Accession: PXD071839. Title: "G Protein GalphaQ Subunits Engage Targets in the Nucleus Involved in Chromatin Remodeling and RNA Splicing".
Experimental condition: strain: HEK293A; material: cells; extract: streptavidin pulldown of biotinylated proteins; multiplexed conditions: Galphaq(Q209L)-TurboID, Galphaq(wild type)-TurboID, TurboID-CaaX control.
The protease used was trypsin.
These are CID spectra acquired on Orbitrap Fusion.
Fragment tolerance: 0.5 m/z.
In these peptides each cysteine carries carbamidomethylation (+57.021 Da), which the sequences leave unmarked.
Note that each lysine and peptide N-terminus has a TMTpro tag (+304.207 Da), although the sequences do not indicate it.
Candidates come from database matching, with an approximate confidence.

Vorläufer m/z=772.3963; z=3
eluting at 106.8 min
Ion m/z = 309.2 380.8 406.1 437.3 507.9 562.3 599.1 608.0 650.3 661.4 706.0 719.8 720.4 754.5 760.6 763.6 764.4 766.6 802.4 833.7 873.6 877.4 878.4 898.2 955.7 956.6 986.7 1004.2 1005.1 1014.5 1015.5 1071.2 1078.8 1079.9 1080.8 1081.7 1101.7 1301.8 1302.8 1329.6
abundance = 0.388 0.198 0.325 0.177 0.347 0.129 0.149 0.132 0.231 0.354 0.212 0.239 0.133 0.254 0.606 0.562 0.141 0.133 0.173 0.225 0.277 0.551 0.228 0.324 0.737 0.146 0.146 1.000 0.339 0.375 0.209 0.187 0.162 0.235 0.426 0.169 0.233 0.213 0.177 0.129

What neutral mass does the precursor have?
Using (m/z − 1.00728) × 3, the mass is 2314.167 Da.

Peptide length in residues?
Its length is 17 residues.

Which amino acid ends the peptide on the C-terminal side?
Arginine, written R.

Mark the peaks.
m/z 406.1: y3 +CAR
m/z 650.3: y5 +ED
m/z 763.6: y6 +I
m/z 877.4: y7 +N
m/z 1014.5: y8 +H
m/z 507.9: y8++
m/z 608.0: y10++ +EA
m/z 1329.6: y11 +D
m/z 562.3: b2 +EQ
m/z 661.4: b3 +V
m/z 760.6: b4 +V
m/z 380.8: b4++
m/z 873.6: b5 +I
m/z 437.3: b5++
m/z 986.7: b6 +L
m/z 1101.7: b7 +D
m/z 1301.8: b9 +EA
m/z 719.8: b10++ +H
m/z 833.7: b12++ +NI
m/z 898.2: b13++ +E
m/z 955.7: b14++ +D
m/z 1071.2: b16++ +CA
m/z 766.6: p-H2O+++
m/z 764.4: y6 M+1
m/z 878.4: y7 M+1
m/z 1015.5: y8 M+1
m/z 1302.8: b9 M+1

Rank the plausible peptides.
EQVVILDEAHNIEDCAR
Confidence: almost certain, 99%

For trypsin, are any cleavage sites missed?
No site was missed.